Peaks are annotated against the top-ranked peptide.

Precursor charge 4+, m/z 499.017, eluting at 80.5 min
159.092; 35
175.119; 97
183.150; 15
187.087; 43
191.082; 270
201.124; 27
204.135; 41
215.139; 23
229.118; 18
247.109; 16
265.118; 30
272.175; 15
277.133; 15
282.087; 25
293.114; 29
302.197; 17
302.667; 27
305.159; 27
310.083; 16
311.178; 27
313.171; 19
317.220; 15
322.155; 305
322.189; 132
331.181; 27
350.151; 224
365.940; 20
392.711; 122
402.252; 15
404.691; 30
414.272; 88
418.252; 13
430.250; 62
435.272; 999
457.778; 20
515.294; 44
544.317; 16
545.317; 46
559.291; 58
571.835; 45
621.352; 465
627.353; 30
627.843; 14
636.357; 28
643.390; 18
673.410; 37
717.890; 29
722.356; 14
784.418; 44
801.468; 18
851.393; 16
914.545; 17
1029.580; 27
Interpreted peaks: y2+ (204.14), y3+ (317.22), y4+ (414.27), y5+ (545.32), y6+ (673.41), y7+ (801.47), y8+ (914.55), y8++ (457.78), y9+ (1029.58), y9++ (515.29), y10++ (571.84), y11++ (636.36), y12++ (717.89), b3+ (331.18), b4+ (430.25), b5+ (559.29), b6+ (722.36), b7+ (851.39), y11-H2O++ (627.35), y11-NH3++ (627.84), b3-H2O+ (313.17), a4+ (402.25)
Call: KAMVEYEIDLQKMPLGK [high]
Modified residues: none; Elemental formula: C89H149N21O26S2; Calculated monoisotopic mass: 1992.0424 Da; Bonds covered: 13 of 16; Protein's organism: Homo sapiens

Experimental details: In terms of species, the sample is from Homo sapiens. The protease used was trypsin. Fragmentation: HCD.